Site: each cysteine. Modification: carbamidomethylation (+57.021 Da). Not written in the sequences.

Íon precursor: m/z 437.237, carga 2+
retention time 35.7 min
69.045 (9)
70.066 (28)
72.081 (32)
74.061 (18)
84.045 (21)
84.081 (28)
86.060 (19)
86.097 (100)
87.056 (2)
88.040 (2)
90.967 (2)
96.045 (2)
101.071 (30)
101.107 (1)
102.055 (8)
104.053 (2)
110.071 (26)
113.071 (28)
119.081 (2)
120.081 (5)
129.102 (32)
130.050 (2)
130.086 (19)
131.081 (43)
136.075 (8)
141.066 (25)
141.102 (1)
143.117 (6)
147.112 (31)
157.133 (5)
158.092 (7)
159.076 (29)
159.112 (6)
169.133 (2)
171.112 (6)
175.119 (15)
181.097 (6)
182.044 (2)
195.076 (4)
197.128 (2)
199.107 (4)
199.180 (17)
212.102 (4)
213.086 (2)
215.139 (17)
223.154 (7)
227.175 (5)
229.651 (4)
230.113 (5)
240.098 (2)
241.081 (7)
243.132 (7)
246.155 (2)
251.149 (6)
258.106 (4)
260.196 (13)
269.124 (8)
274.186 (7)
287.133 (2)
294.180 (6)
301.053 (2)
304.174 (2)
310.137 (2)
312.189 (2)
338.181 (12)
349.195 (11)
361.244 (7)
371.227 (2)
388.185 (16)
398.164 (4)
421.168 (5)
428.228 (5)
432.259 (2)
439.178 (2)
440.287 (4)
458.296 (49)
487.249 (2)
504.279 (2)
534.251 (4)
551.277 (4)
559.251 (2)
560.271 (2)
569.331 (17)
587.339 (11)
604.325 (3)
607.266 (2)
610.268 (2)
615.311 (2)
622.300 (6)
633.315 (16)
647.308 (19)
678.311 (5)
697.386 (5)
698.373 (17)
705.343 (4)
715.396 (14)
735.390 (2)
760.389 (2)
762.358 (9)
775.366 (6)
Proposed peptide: GTQEPTLK
Estimated confidence: 0.99
Matched intensity: 63%; Bond coverage: 6 of 7; Protein match: [F-actin]-monooxygenase MICAL3 (Mical3, Q8CJ19); Species: Mus musculus; Measured neutral mass: 872.459 Da; Order taken from the database: G1-T2
Peaks accounted for: 70.066 -> imm(P), 74.061 -> imm(T), 84.045 -> imm(E-H2O), 84.081 -> imm(K-NH3), 86.097 -> imm(L/I), 101.071 -> imm(Q), 101.107 -> imm(K), 102.055 -> imm(E), 129.102 -> y1-H2O, 130.086 -> y1-NH3, 131.081 -> a2, 141.066 -> b2-H2O, 147.112 -> y1, 159.076 -> b2, 171.112 -> internal PT-CO, 181.097 -> internal PT-H2O, 197.128 -> internal TL-H2O, 199.107 -> internal PT, 212.102 -> internal TQ-H2O, 215.139 -> internal TL, 229.651 -> y4 2+, 230.113 -> internal TQ, 240.098 -> internal QE-H2O, 258.106 -> internal QE, 260.196 -> y2, 269.124 -> b3-H2O, 287.133 -> b3, 294.180 -> internal PTL-H2O, 312.189 -> internal PTL, 349.195 -> y6-H2O 2+, 361.244 -> y3, 398.164 -> b4-H2O, 428.228 -> parent-H2O 2+, 440.287 -> y4-H2O, 458.296 -> y4, 569.331 -> y5-H2O, 587.339 -> y5, 697.386 -> y6-H2O, 698.373 -> y6-NH3, 715.396 -> y6

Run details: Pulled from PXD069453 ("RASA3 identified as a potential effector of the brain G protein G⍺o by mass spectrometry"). Species sampled: Mus musculus. Experimental condition: material: whole brain lysate immunoprecipitate; treatment: anti-Gαo IP, GTPγS; dose: 100 µM nucleotide; extract: gel plug in-gel tryptic digest. The protein sample was treated with trypsin for digestion. For these measurements the instrument was Q Exactive Plus.